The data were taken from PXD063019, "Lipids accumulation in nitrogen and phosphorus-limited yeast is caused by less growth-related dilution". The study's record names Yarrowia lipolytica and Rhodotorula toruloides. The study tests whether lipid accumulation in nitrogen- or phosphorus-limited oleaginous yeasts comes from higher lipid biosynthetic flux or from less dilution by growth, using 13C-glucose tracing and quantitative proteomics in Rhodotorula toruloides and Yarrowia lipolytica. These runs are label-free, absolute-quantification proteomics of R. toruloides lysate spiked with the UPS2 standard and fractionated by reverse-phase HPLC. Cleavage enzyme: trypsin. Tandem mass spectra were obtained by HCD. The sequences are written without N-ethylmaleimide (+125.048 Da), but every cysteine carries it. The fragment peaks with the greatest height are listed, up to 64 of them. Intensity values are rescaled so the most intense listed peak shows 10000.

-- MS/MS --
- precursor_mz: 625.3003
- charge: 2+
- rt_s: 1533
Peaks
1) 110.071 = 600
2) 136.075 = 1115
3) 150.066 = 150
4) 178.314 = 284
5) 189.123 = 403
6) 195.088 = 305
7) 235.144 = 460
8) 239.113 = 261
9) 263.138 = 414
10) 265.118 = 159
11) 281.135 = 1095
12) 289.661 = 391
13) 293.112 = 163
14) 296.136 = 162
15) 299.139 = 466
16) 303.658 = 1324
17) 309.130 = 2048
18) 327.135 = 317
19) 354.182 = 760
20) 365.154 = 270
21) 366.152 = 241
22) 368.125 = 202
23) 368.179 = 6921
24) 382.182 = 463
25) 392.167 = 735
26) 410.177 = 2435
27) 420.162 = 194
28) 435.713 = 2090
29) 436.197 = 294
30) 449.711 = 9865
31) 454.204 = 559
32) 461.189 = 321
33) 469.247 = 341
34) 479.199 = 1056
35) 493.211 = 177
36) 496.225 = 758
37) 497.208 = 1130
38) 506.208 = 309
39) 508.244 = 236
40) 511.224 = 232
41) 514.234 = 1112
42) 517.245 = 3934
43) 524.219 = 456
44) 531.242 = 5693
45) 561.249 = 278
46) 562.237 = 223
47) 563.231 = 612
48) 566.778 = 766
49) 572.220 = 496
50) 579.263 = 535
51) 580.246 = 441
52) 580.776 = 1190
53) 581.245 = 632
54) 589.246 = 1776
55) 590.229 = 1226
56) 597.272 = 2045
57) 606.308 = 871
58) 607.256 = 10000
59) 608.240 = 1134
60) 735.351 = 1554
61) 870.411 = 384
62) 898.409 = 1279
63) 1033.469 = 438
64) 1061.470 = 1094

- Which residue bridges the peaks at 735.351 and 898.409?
  Difference 163.058, in line with tyrosine (Y) (residue mass 163.063).

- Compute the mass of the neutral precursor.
  The neutral mass is 1248.586 Da, from (m/z − 1.00728) × 2.

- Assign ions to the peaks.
  189.12 y(2) +VA, 469.25 b(4), 606.31 b(5) +H, 303.66 b(5)++, 735.35 b(6) +E, 368.18 b(6)++, 898.41 b(7) +Y, 449.71 b(7)++, 1061.47 b(8) +Y, 531.24 b(8)++, 580.78 b(9)++ +V, 235.14 int YV-CO, 239.11 int TH, 263.14 int YV, 265.12 int EY-CO, 293.11 int EY, 299.14 int YY-CO, 327.14 int YY, 110.07 immonium H, 136.08 immonium Y

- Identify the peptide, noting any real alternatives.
  RNPTHEYYVA
Confidence: near certain

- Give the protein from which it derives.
  Succinate--CoA ligase [ADP-forming] subunit beta, mitochondrial (RHTO0S_02e07954g, A0A061AH13, Rhodotorula toruloides), residues 136 to 145 (not unique: other genes encoding it, 2).